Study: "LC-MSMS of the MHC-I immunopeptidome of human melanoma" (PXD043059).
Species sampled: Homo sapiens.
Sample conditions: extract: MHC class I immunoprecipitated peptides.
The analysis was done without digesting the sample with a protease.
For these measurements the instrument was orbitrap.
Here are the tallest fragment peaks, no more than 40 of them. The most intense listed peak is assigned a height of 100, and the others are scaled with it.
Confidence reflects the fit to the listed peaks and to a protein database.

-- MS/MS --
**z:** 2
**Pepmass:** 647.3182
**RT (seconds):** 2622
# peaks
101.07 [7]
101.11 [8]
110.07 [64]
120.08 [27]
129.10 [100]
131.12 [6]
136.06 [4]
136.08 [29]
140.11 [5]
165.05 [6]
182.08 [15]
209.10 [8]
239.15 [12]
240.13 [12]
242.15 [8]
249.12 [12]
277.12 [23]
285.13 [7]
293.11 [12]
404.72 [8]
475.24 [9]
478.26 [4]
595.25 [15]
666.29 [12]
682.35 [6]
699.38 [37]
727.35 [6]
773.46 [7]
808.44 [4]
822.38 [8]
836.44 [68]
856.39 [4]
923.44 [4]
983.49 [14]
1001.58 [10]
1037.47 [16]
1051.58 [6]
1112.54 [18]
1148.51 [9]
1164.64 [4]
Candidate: KQNTGVAHFEY
Match confidence: 0.99
Chemical formula: C58H84N16O18
Precursor error: +5.3 ppm
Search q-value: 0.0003
Measured neutral mass: 1292.622 Da
Explained peaks: [(182.08, "y1"), (595.25, "y4"), (666.29, "y5"), (822.38, "y7"), (1037.47, "y9"), (699.38, "b7"), (836.44, "b8"), (983.49, "b9"), (1112.54, "b10"), (293.11, "y2-H2O"), (1148.51, "y10-NH3"), (239.15, "b2-H2O"), (240.13, "b2-NH3"), (682.35, "b7-NH3"), (101.11, "a1"), (808.44, "a8"), (209.10, "internal AH"), (249.12, "internal FE-CO"), (277.12, "internal FE"), (285.13, "internal HF"), (101.07, "Imm-Q"), (110.07, "Imm-H"), (120.08, "Imm-F"), (136.08, "Imm-Y")]